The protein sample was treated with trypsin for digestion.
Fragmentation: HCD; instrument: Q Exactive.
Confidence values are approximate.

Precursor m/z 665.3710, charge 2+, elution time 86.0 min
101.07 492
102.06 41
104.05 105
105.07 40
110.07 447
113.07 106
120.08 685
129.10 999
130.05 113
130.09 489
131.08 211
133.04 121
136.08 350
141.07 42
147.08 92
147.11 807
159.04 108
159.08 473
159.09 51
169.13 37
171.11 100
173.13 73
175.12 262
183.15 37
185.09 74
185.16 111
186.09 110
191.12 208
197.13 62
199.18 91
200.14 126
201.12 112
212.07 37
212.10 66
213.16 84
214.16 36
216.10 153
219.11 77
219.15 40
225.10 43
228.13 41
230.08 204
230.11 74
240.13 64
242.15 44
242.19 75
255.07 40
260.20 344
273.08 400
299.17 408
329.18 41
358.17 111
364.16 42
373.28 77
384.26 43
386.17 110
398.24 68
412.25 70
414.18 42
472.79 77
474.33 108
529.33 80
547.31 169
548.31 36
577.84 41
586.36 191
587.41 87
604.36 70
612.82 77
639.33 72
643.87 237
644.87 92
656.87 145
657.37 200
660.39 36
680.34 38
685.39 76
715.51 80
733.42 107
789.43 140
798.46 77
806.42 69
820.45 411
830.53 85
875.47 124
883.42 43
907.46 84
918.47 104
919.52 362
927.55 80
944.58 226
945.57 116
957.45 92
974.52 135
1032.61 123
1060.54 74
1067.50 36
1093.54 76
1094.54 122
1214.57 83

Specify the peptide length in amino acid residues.
Its length is 11 residues.

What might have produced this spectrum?
1. (+43.01)-DNLNDKLTLIK, strong, 85%

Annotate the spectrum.
y1-H2O at 129.10; y1-NH3 at 130.09; y1 at 147.11; b1 at 159.04; y2-H2O at 242.19; b2-H2O at 255.07; y2 at 260.20; b2 at 273.08; a3 at 358.17; y3 at 373.28; b3 at 386.17; y8++ at 472.79; y4 at 474.33; y9++ at 529.33; y10-NH3++ at 577.84; y10++ at 586.36; y5 at 587.41; y6 at 715.51; y7 at 830.53; y8-NH3 at 927.55; y8 at 944.58; b8 at 957.45

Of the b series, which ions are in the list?
b1, b2, b3 and b8.